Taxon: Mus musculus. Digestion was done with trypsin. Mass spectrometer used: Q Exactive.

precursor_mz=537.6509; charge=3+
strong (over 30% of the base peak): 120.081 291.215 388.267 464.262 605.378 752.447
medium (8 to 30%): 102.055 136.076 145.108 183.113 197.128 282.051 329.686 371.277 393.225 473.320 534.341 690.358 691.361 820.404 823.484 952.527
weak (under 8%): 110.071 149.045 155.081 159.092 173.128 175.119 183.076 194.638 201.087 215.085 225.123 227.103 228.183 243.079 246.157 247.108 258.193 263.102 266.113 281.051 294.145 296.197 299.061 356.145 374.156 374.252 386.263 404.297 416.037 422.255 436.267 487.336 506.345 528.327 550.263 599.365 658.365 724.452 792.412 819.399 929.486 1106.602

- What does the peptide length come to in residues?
  Residue count: 12.

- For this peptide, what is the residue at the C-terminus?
  The residue is lysine (K).

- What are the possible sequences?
  1. (itraq4)-LLYAFAEATVPK(itraq4) (0.99)

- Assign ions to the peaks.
  imm. E = 102.055, imm. F = 120.081, imm. Y = 136.076, tag ion = 145.108, internal AE-H2O = 183.076, y2++ = 194.638, internal VP = 197.128, internal AE = 201.087, b1 = 258.193, y1 = 291.215, b2 = 371.277, y2 = 388.267, y3 = 487.336, a3 = 506.345, b3 = 534.341, b4 = 605.378, a5 = 724.452, b5 = 752.447, b6 = 823.484, b7 = 952.527, b9-H2O = 1106.602

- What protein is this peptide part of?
  Propionyl-CoA carboxylase beta chain, mitochondrial (Pccb, Q99MN9), residues 417 to 428.